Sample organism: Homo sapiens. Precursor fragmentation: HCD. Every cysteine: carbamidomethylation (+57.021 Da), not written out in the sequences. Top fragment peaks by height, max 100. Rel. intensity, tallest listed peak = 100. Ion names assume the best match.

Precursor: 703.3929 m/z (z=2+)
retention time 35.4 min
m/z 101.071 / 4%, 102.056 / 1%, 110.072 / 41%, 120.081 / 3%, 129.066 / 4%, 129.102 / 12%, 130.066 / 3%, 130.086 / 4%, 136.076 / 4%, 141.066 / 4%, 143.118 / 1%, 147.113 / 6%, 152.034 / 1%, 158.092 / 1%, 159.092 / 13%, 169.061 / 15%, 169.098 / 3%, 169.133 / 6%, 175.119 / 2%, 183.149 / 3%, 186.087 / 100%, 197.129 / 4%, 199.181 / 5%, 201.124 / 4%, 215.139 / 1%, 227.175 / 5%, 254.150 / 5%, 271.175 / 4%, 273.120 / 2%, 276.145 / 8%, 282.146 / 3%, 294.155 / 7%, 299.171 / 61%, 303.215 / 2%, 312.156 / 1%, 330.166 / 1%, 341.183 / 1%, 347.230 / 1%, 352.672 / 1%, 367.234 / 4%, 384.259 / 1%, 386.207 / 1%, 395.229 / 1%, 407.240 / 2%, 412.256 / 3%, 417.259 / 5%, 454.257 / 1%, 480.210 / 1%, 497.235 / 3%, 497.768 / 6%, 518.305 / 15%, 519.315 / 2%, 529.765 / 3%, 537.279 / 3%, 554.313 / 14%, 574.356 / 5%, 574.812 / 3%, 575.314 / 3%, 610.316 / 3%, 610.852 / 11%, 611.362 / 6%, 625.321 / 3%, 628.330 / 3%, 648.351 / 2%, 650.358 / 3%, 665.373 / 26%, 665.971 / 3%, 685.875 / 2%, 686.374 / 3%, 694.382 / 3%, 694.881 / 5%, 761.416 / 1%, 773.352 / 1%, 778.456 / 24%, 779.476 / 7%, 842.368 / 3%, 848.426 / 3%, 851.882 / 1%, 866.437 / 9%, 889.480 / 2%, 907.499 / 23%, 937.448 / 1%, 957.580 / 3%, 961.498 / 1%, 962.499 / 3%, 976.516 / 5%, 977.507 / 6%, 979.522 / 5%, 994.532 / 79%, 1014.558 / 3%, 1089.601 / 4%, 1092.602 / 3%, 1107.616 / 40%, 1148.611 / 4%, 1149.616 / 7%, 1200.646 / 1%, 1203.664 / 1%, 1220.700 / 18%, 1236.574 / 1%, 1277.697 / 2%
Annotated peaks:
101.071	imm Q
102.056	imm E
120.081	imm F
129.102	y1-H2O
130.086	y1-NH3
147.113	y1
158.092	a2
169.061	b2-NH3
186.087	b2
199.181	internal-LL-CO
201.124	internal-LS
227.175	internal-LL
271.175	a3
282.146	b3-NH3
299.171	b3
303.215	y2
312.156	internal-LSE-H2O
330.166	internal-LSE
384.259	a4
395.229	b4-NH3
412.256	b4
417.259	y3
454.257	y7^2+
497.768	y8^2+
518.305	y4
554.313	y9^2+
610.316	b6-H2O
610.852	y10^2+
628.330	b6
648.351	y5-NH3
665.373	y5
694.382	precursor-H2O^2+
694.881	precursor-NH3^2+
778.456	y6
907.499	y7
976.516	y8-H2O
977.507	y8-NH3
994.532	y8
1089.601	y9-H2O
1107.616	y9
1203.664	y10-NH3
1220.700	y10
Peptide candidates: {"GQLLSELFTNRK": "85%", "GQLISELFTNRK": "15%"}
The I/L forms fit the peaks equally well.
Chemical formula: C62H104N18O19; Theoretical neutral mass: 1404.7725 Da; Precursor error: -0.9 ppm; Matched intensity: 70%; Neutral mass: 1404.771 Da; Order not shown by the fragments: G1-Q2